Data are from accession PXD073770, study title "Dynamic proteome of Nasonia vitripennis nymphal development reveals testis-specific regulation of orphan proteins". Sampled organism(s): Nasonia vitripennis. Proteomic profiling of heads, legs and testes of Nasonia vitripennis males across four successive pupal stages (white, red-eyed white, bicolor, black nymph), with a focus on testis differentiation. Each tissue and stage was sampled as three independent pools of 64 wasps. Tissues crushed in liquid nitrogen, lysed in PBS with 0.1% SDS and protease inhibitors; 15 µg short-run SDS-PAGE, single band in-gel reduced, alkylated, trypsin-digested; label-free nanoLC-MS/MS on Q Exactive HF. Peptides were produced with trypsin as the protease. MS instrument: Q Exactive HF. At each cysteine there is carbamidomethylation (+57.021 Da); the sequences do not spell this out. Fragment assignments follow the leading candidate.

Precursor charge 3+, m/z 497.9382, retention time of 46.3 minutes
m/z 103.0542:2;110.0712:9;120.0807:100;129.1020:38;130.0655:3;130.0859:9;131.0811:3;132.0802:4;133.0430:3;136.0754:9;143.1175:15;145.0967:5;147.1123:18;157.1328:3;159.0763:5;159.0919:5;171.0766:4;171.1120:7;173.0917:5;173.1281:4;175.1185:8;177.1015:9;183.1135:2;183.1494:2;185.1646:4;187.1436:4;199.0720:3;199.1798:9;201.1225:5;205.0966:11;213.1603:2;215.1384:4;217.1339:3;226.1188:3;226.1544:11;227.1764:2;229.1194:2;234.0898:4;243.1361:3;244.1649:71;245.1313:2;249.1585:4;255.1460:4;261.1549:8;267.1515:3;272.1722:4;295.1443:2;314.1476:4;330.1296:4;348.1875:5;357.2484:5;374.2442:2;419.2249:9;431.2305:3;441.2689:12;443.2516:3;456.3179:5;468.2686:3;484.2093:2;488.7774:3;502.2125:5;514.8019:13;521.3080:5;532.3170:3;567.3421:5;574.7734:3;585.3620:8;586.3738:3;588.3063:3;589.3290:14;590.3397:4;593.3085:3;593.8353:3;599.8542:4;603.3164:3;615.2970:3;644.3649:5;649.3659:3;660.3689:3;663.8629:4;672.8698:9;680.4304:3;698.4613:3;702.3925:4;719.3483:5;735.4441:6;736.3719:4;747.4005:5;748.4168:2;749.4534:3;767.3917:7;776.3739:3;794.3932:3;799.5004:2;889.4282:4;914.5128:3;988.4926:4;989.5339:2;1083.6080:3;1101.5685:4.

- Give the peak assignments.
  Imm-F (120.0807), y(2) (244.1649), y(1)-H2O (129.1020), y(1) (147.1123), y(2)-H2O (226.1544), b(2) (205.0966), y(13)++ (672.8698), y(1)-NH3 (130.0859), a(2) (177.1015), y(5) (585.3620), y(3) (357.2484), GT internal (159.0763), EV-CO internal (201.1225), y(12)++ (644.3649), y(4) (456.3179), VI-CO internal (185.1646), y(13)-H2O++ (663.8629), TL-CO internal (187.1436), TL internal (215.1384), y(11)++ (593.8353), y(8) (914.5128), y(6)-H2O (680.4304), GT-CO internal (131.0811), TLEV internal (443.2516), VI internal (213.1603), EV internal (229.1194)

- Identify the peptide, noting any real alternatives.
  1) FGTGSKDTLEVIPK | 99%
Further peaks fit a co-eluting peptide: TAEEALESAGLASNK (3+), giving b(2) (173.0917), y(2) (261.1549), y(3) (348.1875), y(4) (419.2249), b(5) (502.2125), y(6) (589.3290), b(6) (615.2970), y(7) (660.3689), y(8) (747.4005)